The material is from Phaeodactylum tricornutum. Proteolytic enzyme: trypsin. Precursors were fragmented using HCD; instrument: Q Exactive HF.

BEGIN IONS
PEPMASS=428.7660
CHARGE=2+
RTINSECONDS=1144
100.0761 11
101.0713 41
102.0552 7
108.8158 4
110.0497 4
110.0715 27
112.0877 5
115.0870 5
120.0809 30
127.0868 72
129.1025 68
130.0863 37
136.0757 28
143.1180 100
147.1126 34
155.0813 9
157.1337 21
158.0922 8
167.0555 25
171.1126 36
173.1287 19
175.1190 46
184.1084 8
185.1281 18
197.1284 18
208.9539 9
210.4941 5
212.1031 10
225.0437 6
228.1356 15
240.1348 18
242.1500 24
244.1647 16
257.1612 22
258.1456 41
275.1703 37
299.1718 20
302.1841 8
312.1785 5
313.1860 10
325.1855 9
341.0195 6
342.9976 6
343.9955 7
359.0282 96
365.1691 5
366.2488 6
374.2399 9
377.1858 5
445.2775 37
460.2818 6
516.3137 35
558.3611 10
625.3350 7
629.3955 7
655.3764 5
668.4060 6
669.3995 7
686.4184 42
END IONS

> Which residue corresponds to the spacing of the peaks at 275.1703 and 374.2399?
The gap is 99.0696, which matches valine (V), residue mass 99.0684.

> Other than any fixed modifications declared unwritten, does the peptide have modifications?
No.

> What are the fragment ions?
ion	m/z
y1	147.1126
y2	275.1703
y3	374.2399
y4	445.2775
y5	558.3611
y6	686.4184
b2	171.1126
b3	299.1718
y1-H2O	129.1025
y1-NH3	130.0863
y2-H2O	257.1612
y2-NH3	258.1456
y6-NH3	669.3995
a2	143.1180
internal-QLA	313.1860
imm. Q	101.0713

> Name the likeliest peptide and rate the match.
AVQLAVQK (very strong, 99%)

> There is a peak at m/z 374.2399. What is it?
m/z 374.2399 is assigned as y3, that is, the last 3 residues (VQK), charge 1+.

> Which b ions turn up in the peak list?
b2 and b3.

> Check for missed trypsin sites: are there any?
Missed sites: 0.

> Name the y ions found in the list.
y1, y2, y3, y4, y5 and y6.